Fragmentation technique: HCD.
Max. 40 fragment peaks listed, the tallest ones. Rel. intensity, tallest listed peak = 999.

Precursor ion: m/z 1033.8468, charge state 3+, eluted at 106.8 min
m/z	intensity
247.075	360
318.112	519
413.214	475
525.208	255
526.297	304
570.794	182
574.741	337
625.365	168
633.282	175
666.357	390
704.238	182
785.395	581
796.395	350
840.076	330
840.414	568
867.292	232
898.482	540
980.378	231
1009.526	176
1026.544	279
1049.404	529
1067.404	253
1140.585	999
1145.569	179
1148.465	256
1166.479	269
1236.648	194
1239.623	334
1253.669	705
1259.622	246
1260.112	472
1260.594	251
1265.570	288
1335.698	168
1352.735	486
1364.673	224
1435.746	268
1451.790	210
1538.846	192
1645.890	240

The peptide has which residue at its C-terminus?
Residue: lysine (K).

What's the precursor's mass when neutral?
3098.519 Da = 3 × (m/z − 1.00728).

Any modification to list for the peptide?
Yes. Modification list: carbamidomethylation on C8 and carbamidomethylation on C21.

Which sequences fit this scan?
PEAKRMPC(+57.02)AEDYLSVVLNQLC(+57.02)VLHEK [95%]

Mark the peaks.
413.214 = y_3, 526.297 = y_4, 570.794 = y_9++, 625.365 = y_5, 785.395 = y_6, 898.482 = y_7, 1009.526 = y_8-NH3, 1026.544 = y_8, 1140.585 = y_9, 1145.569 = y_19++, 1236.648 = y_10-NH3, 1253.669 = y_10, 1259.622 = y_21++, 1335.698 = y_11-NH3, 1352.735 = y_11, 1451.790 = y_12, 1538.846 = y_13

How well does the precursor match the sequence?
Computed m/z 1033.8523, giving -5.3 ppm error.

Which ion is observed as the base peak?
The identity of the m/z 1140.585 peak is y_9: the last 9 residues (NQLCVLHEK), charge 1+.

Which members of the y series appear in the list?
y3, y4, y5, y6, y7, y8, y9, y10, y11, y12, y13, y19 and y21.

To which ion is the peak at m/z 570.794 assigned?
At m/z 570.794 the ion is y_9++, which denotes the last 9 residues (NQLCVLHEK), charge 2+.